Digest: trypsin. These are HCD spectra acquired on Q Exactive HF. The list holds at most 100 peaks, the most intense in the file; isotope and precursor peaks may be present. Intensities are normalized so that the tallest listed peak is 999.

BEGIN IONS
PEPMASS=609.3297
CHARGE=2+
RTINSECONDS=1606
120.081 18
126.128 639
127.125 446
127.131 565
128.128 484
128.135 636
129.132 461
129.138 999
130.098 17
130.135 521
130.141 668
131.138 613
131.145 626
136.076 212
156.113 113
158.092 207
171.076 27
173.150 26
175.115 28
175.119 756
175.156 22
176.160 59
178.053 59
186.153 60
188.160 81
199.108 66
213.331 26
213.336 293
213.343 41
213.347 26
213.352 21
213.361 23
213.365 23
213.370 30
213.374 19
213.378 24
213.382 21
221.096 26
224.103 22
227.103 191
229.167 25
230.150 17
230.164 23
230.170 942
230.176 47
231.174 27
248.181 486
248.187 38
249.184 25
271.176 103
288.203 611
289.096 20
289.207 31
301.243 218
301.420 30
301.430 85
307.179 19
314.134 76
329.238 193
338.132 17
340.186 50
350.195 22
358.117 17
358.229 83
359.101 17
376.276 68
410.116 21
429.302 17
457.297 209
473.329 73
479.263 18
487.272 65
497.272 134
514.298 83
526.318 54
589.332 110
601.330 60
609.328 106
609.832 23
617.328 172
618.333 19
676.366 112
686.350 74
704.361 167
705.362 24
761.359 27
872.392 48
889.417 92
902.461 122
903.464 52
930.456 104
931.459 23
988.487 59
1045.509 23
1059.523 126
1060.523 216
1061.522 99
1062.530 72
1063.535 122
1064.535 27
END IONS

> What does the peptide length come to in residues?
Residue count: 8.

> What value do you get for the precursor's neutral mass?
Taking the proton mass 1.00728 off the m/z and then multiplying by 2 gives 1216.645 Da.

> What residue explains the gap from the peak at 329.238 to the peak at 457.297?
A residue mass of 128.059, that of glutamine (Q), matches the observed gap of 128.059.

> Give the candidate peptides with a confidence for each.
1. [TMT6plex]-VQC[Carbamidomethyl]SPELR	0.99

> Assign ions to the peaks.
129.138: reporter, 230.170: intact tag, 175.119: y1, 130.141: reporter, 126.128: reporter, 128.135: reporter, 131.145: reporter, 131.138: reporter, 288.203: y2, 127.131: reporter, 130.135: reporter, 128.128: reporter, 129.132: reporter, 127.125: reporter, 301.243: a1, 457.297: b2, 158.092: y1-NH3, 329.238: b1, 227.103: int. PE, 617.328: b3, 704.361: b4, 497.272: y4-NH3, 902.461: a6, 676.366: a4, 589.332: a3, 609.328: prec++, 930.456: b6, 271.176: y2-NH3, 889.417: y7, 514.298: y4, 314.134: int. SPE, 686.350: b4-H2O, 199.108: int. PE-CO, 601.330: y5, 903.464: a6 isotope, 340.186: int. PEL, 872.392: y7-NH3, 289.207: y2 isotope, 231.174: intact tag isotope, 761.359: y6, 705.362: b4 isotope, 931.459: b6 isotope, 609.832: prec++ isotope, 289.096: int. QC[Carbamidomethyl], 618.333: b3 isotope, 429.302: a2